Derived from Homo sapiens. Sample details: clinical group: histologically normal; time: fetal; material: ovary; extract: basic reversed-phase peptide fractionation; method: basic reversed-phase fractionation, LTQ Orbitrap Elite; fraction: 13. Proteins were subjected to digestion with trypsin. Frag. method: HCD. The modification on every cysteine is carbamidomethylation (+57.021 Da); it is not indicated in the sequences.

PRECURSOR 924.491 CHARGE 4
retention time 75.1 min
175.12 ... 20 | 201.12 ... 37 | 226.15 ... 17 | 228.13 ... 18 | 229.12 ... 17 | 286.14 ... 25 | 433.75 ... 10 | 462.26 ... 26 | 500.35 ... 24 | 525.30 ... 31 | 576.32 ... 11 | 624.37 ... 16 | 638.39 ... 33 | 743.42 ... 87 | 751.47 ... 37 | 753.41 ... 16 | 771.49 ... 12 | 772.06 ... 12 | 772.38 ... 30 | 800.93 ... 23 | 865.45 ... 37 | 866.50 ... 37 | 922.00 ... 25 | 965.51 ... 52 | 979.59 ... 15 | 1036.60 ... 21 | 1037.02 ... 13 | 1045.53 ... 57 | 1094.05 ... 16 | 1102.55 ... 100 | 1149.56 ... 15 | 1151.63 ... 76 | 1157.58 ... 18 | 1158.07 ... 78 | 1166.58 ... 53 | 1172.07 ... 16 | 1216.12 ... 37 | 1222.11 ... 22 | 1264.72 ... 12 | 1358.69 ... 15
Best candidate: DLPKAVELLGDIVQNCSLEDSQIEKERDVILR
Probability correct: 99%
PTMs: only the fixed ones
Elemental formula: C158H268N44O55S
Cleavages seen: 20 of 31
From protein: Cytochrome b-c1 complex subunit 1, mitochondrial (UQCRC1, P31930)
Protein positions: 139-170
Protein's organism: Homo sapiens
Neutral mass: 3693.935 Da
What each peak is: 175.12 (y1), 500.35 (y4), 771.49 (y6), 743.42 (y12++), 800.93 (y13++), 865.45 (y14++), 922.00 (y15++), 965.51 (y16++), 1045.53 (y17++), 1102.55 (y18++), 1166.58 (y19++), 1216.12 (y20++), 1358.69 (y23++), 229.12 (b2), 525.30 (b5), 624.37 (b6), 753.41 (b7), 866.50 (b8), 433.75 (b8++), 979.59 (b9), 1036.60 (b10), 1151.63 (b11), 576.32 (b11++), 1264.72 (b12), 1037.02 (y17-NH3++), 1157.58 (y19-H2O++), 1158.07 (y19-NH3++), 201.12 (a2), 226.15 (int PK), 228.13 (int VQ), 286.14 (int LGD), 638.39 (int PKAVEL)